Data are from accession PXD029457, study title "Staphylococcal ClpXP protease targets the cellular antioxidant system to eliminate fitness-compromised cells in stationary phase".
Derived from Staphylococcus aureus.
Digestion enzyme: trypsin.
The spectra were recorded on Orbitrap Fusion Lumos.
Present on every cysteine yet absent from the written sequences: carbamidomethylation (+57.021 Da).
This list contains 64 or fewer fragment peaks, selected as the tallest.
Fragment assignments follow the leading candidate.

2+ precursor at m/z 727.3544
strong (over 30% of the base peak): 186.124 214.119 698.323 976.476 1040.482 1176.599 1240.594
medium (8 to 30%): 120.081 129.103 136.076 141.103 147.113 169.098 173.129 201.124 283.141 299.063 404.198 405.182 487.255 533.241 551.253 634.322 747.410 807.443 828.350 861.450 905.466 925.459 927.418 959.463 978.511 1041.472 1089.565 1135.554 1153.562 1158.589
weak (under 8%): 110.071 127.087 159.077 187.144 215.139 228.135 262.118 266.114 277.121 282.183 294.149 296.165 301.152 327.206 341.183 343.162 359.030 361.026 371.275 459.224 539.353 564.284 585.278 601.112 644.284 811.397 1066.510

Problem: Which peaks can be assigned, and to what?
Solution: y1 +K (147.113), y2 +M(+15.99) (294.149), y4 +EQ (551.253), y5 +F (698.323), y6 +L (811.397), y7 +N (925.459), y8 +D (1040.482), y9 +L (1153.562), y10 +S (1240.594), b2 +NV (214.119), b3 +S (301.152), y1-H2O (129.103), y2-NH3 (277.121), y3-H2O (404.198), y3-NH3 (405.182), y4-CH4SO (487.255), y4-H2O (533.241), y5-CH4SO (634.322), y6-CH4SO (747.410), y7-CH4SO (861.450), y8-CH4SO (976.476), y9-CH4SO (1089.565), y9-H2O (1135.554), y10-CH4SO (1176.599), b3-H2O (283.141), a2 (186.124), int(SL-CO) (173.129), int(SL) (201.124), int(NL) (228.135), int(LDN) (343.162), imm. F (120.081)

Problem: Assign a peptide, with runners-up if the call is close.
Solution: NVSLDNLFEQM(+15.99)K (confidence 99%)

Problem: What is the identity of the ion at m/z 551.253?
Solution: m/z: 551.253 | Ion: y4 | Description: the last 4 residues (EQMK), charge 1+